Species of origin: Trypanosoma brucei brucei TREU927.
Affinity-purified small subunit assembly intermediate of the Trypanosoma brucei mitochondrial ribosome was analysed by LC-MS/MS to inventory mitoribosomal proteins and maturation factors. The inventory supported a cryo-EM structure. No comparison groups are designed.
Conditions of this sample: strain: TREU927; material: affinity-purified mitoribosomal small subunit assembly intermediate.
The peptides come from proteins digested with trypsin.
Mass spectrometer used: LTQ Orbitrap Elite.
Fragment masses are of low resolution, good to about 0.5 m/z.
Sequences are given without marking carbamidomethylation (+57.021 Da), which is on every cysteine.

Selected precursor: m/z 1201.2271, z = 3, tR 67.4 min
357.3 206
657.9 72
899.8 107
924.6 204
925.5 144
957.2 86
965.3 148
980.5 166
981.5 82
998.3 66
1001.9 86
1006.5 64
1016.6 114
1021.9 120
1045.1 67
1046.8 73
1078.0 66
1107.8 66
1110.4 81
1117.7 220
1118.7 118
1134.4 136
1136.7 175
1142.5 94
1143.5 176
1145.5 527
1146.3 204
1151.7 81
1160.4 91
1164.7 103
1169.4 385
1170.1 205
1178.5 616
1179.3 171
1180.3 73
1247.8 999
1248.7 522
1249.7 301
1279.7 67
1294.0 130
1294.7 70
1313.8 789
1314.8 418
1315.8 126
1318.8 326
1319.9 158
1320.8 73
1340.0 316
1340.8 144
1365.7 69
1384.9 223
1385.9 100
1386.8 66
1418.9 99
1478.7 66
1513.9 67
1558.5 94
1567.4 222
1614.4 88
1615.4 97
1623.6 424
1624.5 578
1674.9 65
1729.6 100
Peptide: SLAAMYMRPPVTCYTDACEAPVAM(+15.99)WDGAIPLK - 0.90
Mods: oxidation on M24 | Formula: C158H245N39O47S5 | Mass error: +0.3 ppm | Explained intensity: 38% | Bonds covered: 10 of 31 | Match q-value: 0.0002 | Protein match: Small ribosomal subunit protein mS29 (Tb06.3A7.780, Q585C2) | Residues: 9-40 | Protein's organism: Trypanosoma brucei | Residues whose order the peaks leave open: S1-R8, P9-T12, Y14-A17, P21-V22, M24-I29, P30-K32
Matched peaks:
357.3 206 y3
657.9 72 ?
899.8 107 ?
924.6 204 b8
925.5 144 b8 isotope
957.2 86 ?
965.3 148 b17 2+
980.5 166 ?
981.5 82 ?
998.3 66 ?
1001.9 86 ?
1006.5 64 ?
1016.6 114 ?
1021.9 120 ?
1045.1 67 b18 2+
1046.8 73 y9
1078.0 66 ?
1107.8 66 ?
1110.4 81 ?
1117.7 220 y10
1118.7 118 ?
1134.4 136 ?
1136.7 175 ?
1142.5 94 y20 2+
1143.5 176 ?
1145.5 527 b20 2+
1146.3 204 ?
1151.7 81 ?
1160.4 91 ?
1164.7 103 ?
1169.4 385 ?
1170.1 205 ?
1178.5 616 ?
1179.3 171 ?
1180.3 73 ?
1247.8 999 ?
1248.7 522 ?
1249.7 301 ?
1279.7 67 ?
1294.0 130 ?
1294.7 70 ?
1313.8 789 y12
1314.8 418 y12 isotope
1315.8 126 ?
1318.8 326 b12
1319.9 158 b12 isotope
1320.8 73 ?
1340.0 316 y24 2+
1340.8 144 ?
1365.7 69 ?
1384.9 223 y13
1385.9 100 y13 isotope
1386.8 66 ?
1418.9 99 ?
1478.7 66 b13
1513.9 67 y14
1558.5 94 ?
1567.4 222 ?
1614.4 88 b29-H2O 2+
1615.4 97 ?
1623.6 424 b29 2+
1624.5 578 ?
1674.9 65 ?
1729.6 100 ?